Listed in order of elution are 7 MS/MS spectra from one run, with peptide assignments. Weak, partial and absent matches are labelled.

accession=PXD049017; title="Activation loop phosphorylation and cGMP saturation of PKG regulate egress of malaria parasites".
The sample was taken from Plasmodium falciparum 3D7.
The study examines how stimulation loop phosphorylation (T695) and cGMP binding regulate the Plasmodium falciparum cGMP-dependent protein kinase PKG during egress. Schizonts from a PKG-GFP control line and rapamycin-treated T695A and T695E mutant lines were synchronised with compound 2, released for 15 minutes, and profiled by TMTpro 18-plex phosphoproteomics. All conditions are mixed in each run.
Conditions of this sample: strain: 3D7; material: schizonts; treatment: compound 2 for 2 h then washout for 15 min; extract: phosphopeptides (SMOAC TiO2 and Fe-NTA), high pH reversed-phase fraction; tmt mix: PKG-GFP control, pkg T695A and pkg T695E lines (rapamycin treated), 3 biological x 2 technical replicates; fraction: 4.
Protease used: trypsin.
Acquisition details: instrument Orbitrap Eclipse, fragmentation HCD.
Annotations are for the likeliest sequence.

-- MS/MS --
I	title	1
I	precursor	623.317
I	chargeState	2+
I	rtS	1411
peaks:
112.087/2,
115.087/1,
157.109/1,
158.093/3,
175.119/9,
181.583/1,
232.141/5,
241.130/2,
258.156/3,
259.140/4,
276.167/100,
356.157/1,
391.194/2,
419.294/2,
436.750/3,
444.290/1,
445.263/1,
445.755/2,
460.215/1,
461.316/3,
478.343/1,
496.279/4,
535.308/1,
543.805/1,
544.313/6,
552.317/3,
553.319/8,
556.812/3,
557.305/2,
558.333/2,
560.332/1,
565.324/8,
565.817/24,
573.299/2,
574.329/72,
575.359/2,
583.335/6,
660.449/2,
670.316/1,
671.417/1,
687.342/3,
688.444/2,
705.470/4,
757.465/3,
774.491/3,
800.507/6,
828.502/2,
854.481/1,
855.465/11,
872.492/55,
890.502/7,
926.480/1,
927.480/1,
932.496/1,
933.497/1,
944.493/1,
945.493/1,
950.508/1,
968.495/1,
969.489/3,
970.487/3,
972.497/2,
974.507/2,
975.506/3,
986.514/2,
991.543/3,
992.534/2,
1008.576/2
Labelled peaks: y2 = 276.167, precursor-H3PO4²⁺ = 574.329, b5-H3PO4 = 872.492, y1 = 175.119, y2-NH3 = 259.140, b5-H3PO4²⁺ = 436.750, b1 = 461.316, y2-H2O = 258.156, b4-H3PO4 = 757.465, y6-H3PO4 = 687.342, y1-NH3 = 158.093, a3 = 660.449, b3 = 688.444, immonium R-NH3 = 112.087, y3 = 391.194, b2 = 575.359, b2-NH3 = 558.333, y5-H3PO4 = 573.299, y1-H2O = 157.109, y4-H3PO4 = 460.215, b3-NH3 = 671.417
Rank 1: [TMTpro]-RNLS[Phospho]DTR
Probability: 0.99
Share of listed intensity explained: 64%
Source protein: Nuclear polyadenylated RNA-binding protein NAB2, putative (PF3D7_0623100, C6KT67)

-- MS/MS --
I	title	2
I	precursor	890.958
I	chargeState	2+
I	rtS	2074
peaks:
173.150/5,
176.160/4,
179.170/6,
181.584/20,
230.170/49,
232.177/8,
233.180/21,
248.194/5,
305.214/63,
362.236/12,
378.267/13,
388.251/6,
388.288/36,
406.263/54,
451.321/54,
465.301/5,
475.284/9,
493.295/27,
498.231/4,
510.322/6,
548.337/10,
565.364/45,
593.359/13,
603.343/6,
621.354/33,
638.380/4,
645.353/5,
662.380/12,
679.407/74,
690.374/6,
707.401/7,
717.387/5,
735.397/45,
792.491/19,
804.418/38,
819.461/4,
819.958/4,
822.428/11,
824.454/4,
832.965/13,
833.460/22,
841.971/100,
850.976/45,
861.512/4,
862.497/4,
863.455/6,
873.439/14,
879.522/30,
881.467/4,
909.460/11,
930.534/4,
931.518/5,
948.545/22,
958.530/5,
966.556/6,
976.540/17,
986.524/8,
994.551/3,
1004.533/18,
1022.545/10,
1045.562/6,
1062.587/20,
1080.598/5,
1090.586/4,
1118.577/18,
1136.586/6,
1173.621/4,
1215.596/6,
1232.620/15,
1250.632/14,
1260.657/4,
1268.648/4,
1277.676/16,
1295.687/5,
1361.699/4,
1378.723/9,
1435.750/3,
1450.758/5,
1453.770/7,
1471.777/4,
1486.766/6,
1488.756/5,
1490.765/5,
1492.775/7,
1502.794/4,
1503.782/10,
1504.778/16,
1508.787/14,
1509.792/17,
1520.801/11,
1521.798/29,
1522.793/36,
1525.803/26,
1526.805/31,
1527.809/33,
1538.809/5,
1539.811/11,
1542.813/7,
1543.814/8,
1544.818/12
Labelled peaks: precursor-H3PO4²⁺ = 841.971, y3 = 679.407, intact tag = 305.214, y1 = 451.321, b1 = 406.263, y2 = 565.364, b4 = 735.397, b5-H2O = 804.418, b3 = 621.354, b2 = 493.295, y6-H3PO4 = 948.545, y7-H3PO4 = 1062.587, y4 = 792.491, b7-H3PO4 = 1004.533, b8-H3PO4 = 1118.577, y9-H3PO4 = 1277.676, b9-H3PO4 = 1232.620, a3 = 593.359, a1 = 378.267, y3-NH3 = 662.380, b5 = 822.428, y2-NH3 = 548.337, b2-H2O = 475.284, a4 = 707.401, b3-H2O = 603.343, a2 = 465.301, b4-H2O = 717.387, y5-H3PO4 = 861.512
Rank 1: [TMTpro]-TSQNSS[Phospho]INNK[TMTpro]
Probability: 0.65
Not ruled out: [TMTpro]-TSQNS[Phospho]SINNK[TMTpro] [0.30]
The doubt is over which residue is modified.
Source protein: peptidylprolyl isomerase (PF3D7_0812500, Q8IAW1)

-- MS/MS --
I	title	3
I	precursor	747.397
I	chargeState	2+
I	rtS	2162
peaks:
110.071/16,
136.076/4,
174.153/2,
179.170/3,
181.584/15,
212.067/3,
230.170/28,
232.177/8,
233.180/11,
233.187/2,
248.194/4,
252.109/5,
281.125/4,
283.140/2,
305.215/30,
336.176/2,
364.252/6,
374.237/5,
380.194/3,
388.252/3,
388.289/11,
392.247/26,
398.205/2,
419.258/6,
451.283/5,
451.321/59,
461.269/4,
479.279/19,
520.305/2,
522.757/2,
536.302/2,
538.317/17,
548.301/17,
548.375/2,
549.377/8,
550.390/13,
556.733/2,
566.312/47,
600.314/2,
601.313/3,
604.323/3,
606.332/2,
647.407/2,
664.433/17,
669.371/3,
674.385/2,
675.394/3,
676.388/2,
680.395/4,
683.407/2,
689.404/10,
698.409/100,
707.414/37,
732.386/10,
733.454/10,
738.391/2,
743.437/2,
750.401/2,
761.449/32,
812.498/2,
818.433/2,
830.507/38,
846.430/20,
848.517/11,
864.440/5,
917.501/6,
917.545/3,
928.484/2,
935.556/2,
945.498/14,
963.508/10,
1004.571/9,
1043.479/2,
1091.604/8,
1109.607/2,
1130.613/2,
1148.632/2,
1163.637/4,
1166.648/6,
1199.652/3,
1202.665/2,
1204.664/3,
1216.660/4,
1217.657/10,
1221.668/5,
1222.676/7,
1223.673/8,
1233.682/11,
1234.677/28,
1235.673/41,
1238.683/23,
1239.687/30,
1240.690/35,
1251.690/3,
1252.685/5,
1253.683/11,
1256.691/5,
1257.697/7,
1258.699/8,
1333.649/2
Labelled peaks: precursor-H3PO4²⁺ = 698.409, y1 = 451.321, b3 = 566.312, y5-H3PO4 = 830.507, intact tag = 305.215, b1 = 392.247, b6-H3PO4 = 846.430, b2 = 479.279, b3-H2O = 548.301, y3 = 664.433, a3 = 538.317, b7-H3PO4 = 945.498, y2 = 550.390, y4-H3PO4 = 733.454, b5-H3PO4 = 732.386, y7-H3PO4 = 1004.571, a1 = 364.252, a2 = 451.283, b2-H2O = 461.269, y6-H3PO4 = 917.545, y3-NH3 = 647.407, precursor-H2O²⁺ = 738.391, y5 = 928.484, b7 = 1043.479
Rank 1: [TMTpro]-SSSPS[Phospho]NVK[TMTpro]
Probability: 0.99
Share of listed intensity explained: 45%
Source protein: Rhoptry-associated protein 1 (PF3D7_1410400, Q8ILZ1)

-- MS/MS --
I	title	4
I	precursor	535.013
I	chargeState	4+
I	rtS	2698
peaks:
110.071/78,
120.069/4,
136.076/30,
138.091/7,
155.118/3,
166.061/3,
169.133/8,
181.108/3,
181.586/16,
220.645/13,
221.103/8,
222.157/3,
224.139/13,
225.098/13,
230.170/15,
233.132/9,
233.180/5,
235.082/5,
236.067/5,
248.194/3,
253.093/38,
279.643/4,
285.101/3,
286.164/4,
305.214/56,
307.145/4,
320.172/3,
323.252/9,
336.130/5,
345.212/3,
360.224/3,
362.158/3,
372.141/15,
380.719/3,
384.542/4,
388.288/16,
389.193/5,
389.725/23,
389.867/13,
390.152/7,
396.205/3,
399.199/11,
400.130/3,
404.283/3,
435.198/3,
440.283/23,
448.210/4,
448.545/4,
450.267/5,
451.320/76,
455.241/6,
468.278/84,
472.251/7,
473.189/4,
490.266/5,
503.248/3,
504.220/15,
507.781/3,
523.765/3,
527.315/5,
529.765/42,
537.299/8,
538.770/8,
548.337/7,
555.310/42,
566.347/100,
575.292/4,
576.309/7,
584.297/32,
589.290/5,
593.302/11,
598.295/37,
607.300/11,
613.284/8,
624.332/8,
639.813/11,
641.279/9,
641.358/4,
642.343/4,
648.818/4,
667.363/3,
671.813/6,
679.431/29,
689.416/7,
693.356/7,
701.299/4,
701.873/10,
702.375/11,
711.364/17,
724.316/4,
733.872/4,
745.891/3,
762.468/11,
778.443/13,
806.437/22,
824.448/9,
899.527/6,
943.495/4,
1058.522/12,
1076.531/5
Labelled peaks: y2 = 566.347, b1 = 468.278, immonium H = 110.071, y1 = 451.320, intact tag = 305.214, b2 = 555.310, internal HD = 253.093, immonium Y = 136.076, y3 = 679.431, a1 = 440.283, b4-H3PO4 = 711.364, internal HD-CO = 225.098, y4-CH4SO = 762.468, b8-H3PO4²⁺ = 607.300, b5-H3PO4 = 824.448, b7-H3PO4²⁺ = 538.770, b2-H2O = 537.299, b3-H2O = 624.332, y2-H2O = 548.337, internal HDH = 390.152, y5-CH4SO = 899.527, b7-H3PO4 = 1076.531, a2 = 527.315, b3 = 642.343, internal DHM[Oxidation] = 400.130, internal HM[Oxidation] = 285.101
Rank 1: [TMTpro]-YSSS[Phospho]IHDHM[Oxidation]IDK[TMTpro]
Probability: 0.95
Share of listed intensity explained: 53%
Source protein: Uncharacterized protein (PF3D7_1305900, Q8IEQ6)

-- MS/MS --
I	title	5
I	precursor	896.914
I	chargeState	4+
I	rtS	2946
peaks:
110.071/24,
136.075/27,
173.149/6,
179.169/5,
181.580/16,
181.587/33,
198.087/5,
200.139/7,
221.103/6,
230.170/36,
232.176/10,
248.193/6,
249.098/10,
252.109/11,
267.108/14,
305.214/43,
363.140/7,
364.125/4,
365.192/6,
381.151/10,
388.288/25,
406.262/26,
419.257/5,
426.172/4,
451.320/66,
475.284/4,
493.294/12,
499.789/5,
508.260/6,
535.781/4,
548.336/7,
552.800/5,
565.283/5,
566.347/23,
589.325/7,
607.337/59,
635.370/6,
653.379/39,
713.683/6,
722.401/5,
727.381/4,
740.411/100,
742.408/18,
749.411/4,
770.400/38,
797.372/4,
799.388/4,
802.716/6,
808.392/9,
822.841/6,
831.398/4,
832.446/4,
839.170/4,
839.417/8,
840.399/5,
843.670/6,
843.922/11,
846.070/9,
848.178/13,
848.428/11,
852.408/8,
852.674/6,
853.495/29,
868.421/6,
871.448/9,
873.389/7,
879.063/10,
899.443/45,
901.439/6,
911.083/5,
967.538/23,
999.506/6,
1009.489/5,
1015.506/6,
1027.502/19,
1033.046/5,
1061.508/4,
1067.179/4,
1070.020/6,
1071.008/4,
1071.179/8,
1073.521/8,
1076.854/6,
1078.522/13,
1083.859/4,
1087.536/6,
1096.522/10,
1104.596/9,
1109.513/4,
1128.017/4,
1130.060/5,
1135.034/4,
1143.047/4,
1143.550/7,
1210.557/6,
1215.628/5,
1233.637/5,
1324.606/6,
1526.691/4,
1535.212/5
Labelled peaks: y4 = 740.411, y1 = 451.320, b3 = 607.337, b5 = 899.443, intact tag = 305.214, y3 = 653.379, b4 = 770.400, y5 = 853.495, immonium Y = 136.075, b1 = 406.262, immonium H = 110.071, y6 = 967.538, y2 = 566.347, b6 = 1027.502, a4 = 742.408, internal EH = 267.108, b2 = 493.294, internal HN = 252.109, internal EH-H2O = 249.098, b7-H3PO4 = 1096.522, internal EHN = 381.151, a5 = 871.448, y7 = 1104.596, y13-NH3²⁺ = 1073.521, y2-H2O = 548.336, internal EHN-H2O = 363.140, b3-H2O = 589.325, b8-H3PO4 = 1210.557, b9-H3PO4 = 1324.606, internal HNI = 365.192, y3-H2O = 635.370, a6 = 999.506, y8 = 1233.637, y8-H2O = 1215.628, y4-H2O = 722.401, b6-H2O = 1009.489, y13-H3PO4²⁺ = 1033.046, y7²⁺ = 552.800, b2-H2O = 475.284
Rank 1: [TMTpro]-TSNYEQS[Phospho]NNTNS[Phospho]K[TMTpro]DEHNISSDK[TMTpro]
Probability: 0.60
Not ruled out: [TMTpro]-TSNYEQS[Phospho]NNT[Phospho]NSK[TMTpro]DEHNISSDK[TMTpro] [0.35]
The doubt is over which residue is modified.
Source protein: Zinc finger protein, putative (PF3D7_0308100, O77322)

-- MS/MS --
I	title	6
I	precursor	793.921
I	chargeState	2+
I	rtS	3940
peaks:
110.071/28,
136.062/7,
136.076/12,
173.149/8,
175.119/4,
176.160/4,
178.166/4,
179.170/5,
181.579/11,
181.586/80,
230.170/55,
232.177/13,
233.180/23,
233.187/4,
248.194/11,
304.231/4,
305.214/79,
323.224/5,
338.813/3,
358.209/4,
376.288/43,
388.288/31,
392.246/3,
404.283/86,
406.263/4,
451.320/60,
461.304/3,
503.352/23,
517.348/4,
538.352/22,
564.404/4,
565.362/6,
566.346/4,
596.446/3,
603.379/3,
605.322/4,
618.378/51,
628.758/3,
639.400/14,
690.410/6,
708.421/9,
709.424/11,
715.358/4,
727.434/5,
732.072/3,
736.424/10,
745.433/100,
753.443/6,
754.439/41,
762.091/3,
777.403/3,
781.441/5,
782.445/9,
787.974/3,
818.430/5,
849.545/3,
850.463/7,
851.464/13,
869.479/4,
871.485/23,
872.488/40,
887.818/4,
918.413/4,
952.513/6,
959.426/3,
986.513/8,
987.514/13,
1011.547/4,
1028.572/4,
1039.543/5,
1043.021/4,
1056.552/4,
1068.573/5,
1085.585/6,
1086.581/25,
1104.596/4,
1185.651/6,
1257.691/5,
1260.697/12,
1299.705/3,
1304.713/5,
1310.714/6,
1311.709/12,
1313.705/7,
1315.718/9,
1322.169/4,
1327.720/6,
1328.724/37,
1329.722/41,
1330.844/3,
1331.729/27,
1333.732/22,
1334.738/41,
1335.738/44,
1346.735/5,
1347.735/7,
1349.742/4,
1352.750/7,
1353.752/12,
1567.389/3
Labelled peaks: b1 = 404.283, intact tag = 305.214, y1 = 451.320, b3 = 618.378, a1 = 376.288, y5-H3PO4 = 871.485, b2 = 503.352, y2 = 538.352, y3 = 639.400, immonium Y = 136.076, y4-H3PO4 = 708.421, y6-H3PO4 = 986.513, b5-H3PO4 = 850.463, y7-H3PO4 = 1085.585, a4 = 753.443, b4 = 781.441
Rank 1: [TMTpro]-VVDYS[Phospho]TSK[TMTpro]
Probability: 0.99
Share of listed intensity explained: 31%
Source protein: Eukaryotic translation initiation factor 5A (PF3D7_1204300, Q8I603)

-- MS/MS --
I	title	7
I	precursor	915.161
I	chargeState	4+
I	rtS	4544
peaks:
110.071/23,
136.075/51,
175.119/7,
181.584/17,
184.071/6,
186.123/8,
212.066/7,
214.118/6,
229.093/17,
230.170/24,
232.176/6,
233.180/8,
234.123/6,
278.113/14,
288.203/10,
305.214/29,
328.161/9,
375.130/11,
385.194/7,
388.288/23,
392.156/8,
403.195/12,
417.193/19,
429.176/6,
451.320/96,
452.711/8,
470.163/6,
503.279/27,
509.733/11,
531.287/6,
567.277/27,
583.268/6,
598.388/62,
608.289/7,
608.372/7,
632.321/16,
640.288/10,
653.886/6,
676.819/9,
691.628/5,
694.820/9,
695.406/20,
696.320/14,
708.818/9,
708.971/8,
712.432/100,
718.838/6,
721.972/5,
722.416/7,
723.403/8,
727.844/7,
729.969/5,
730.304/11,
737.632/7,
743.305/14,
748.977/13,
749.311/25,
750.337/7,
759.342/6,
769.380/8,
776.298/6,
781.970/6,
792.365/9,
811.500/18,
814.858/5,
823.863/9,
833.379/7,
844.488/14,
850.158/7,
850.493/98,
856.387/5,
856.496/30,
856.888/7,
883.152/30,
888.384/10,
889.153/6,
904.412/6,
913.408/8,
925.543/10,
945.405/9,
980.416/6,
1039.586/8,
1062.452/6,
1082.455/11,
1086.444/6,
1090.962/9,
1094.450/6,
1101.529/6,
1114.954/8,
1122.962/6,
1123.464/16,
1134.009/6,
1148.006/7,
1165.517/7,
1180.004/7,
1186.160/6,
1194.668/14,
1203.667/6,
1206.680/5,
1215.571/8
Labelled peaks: y3 = 712.432, y1 = 451.320, y2 = 598.388, immonium Y = 136.075, intact tag = 305.214, b2 = 567.277, b2-CH4SO = 503.279, immonium H = 110.071, y3-NH3 = 695.406, b4²⁺ = 417.193, y4 = 811.500, internal NN = 229.093, b3-CH4SO = 632.321, internal YN = 278.113, b3 = 696.320, b6²⁺ = 509.733, b8²⁺ = 640.288, b12²⁺ = 888.384, y5 = 925.543, b9²⁺ = 708.818, internal NNV = 328.161, b13²⁺ = 945.405, b11²⁺ = 823.863, internal NV-CO = 186.123, internal YNN = 392.156, b4-CH4SO = 769.380, y6 = 1039.586, b8-CH4SO = 1215.571, b5²⁺ = 452.711, b10-H2O²⁺ = 750.337, b4 = 833.379, b7 = 1165.517, b10²⁺ = 759.342, internal NV = 214.118, b17-H3PO4²⁺ = 1122.962, b16-H3PO4²⁺ = 1094.450, b7-CH4SO = 1101.529, b5 = 904.412, b7²⁺ = 583.268, b11-H2O²⁺ = 814.858
Rank 1: [TMTpro]-M[Oxidation]DEHANFNHTEENS[Phospho]NDGLYNNVNFK[TMTpro]
Probability: 0.95
Share of listed intensity explained: 52%
Source protein: Inhibitor of growth protein N-terminal histone-binding domain-containing protein (PF3D7_1017600, Q8IJM3)